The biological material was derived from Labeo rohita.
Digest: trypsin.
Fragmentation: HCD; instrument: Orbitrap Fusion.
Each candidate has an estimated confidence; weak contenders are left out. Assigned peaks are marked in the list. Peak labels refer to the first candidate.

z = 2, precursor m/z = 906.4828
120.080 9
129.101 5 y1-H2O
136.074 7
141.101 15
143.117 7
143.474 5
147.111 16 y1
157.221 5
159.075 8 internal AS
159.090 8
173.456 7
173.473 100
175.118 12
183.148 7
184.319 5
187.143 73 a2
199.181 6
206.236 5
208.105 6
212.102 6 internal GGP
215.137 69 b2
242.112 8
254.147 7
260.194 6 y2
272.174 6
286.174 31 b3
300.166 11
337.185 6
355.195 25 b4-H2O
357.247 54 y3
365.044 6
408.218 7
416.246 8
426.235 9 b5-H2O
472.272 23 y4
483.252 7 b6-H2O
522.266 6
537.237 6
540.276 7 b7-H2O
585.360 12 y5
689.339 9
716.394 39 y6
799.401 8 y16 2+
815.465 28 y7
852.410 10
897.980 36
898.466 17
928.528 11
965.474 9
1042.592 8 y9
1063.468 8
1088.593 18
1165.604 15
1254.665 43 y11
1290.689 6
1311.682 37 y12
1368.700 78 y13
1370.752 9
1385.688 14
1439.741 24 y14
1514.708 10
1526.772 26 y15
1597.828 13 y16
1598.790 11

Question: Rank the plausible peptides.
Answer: TLASAGGPDNLVMLDPLK
Posterior probability: 99%

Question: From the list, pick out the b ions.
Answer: b2 and b3.